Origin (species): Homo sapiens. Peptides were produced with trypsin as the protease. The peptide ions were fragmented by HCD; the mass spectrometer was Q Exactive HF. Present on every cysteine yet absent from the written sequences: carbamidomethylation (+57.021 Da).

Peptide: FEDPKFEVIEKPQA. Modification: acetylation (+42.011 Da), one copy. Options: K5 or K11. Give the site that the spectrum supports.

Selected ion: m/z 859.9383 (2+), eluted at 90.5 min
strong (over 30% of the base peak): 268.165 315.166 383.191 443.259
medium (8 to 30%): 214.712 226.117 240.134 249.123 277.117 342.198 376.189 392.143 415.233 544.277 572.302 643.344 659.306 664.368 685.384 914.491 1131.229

ion(s): y4 at 443.259, y5 at 572.302 and y6 at 685.384 | fits: K5 | does not fit: K11. With the modification at K5, the peptide reads FEDPK[+42.0106]FEVIEKPQA.

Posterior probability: 0.99
Peak identities:
ion	m/z
int PQ	226.117
a2	249.123
int PK[+42.0106]	268.165
b2	277.117
y3	315.166
int EVI	342.198
int DPK[+42.0106]	383.191
b3	392.143
int PK[+42.0106]F	415.233
y4	443.259
int PK[+42.0106]FE	544.277
y5	572.302
int PK[+42.0106]FEV	643.344
b5	659.306
y11²⁺	664.368
y6	685.384